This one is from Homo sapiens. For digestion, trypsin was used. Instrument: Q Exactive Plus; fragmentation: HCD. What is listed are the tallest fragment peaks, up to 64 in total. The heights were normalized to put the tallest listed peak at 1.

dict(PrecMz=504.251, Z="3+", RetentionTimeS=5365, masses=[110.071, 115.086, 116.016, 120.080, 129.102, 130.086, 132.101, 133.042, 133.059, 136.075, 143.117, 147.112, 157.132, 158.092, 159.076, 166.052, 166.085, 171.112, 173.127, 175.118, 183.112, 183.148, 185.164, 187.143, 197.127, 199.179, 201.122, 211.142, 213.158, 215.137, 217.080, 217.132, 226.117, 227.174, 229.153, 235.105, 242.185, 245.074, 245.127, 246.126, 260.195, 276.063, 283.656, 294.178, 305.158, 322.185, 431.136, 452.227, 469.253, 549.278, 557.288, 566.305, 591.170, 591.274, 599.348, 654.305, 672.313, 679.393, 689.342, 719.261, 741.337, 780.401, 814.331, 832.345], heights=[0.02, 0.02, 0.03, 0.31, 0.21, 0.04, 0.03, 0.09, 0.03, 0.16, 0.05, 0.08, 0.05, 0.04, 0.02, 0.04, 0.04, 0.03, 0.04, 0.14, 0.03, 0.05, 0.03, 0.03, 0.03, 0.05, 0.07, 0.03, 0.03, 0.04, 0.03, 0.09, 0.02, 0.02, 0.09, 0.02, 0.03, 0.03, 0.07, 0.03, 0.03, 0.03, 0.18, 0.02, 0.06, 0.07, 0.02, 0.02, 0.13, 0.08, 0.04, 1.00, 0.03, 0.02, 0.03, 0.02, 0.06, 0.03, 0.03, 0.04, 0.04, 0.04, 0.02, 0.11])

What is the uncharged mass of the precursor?
A neutral mass of 1509.731 Da follows from (m/z − 1.00728) × 3.

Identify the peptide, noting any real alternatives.
- IKN(deam)Q(deam)ADC(cam)IPFFR: 0.95

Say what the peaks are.
120.080 (Imm-F), 133.042 (Imm-C(cam)), 158.092 (y1-NH3), 175.118 (y1), 183.148 (int. IP-CO), 211.142 (int. IP), 217.080 (int. N(deam)Q(deam)-CO), 217.132 (int. PF-CO), 242.185 (b2), 245.074 (int. N(deam)Q(deam)), 245.127 (int. PF), 276.063 (int. DC(cam)), 283.656 (y4++), 305.158 (y2-NH3), 322.185 (y2), 431.136 (int. N(deam)Q(deam)AD), 452.227 (y3-NH3), 469.253 (y3), 549.278 (y4-NH3), 557.288 (b5), 566.305 (y4), 654.305 (b6-H2O), 672.313 (b6), 679.393 (y5), 814.331 (b7-H2O), 832.345 (b7)

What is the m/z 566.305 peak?
m/z 566.305 is y4: the last 4 residues (PFFR), charge 1+.

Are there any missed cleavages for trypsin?
1 left uncut: after K2.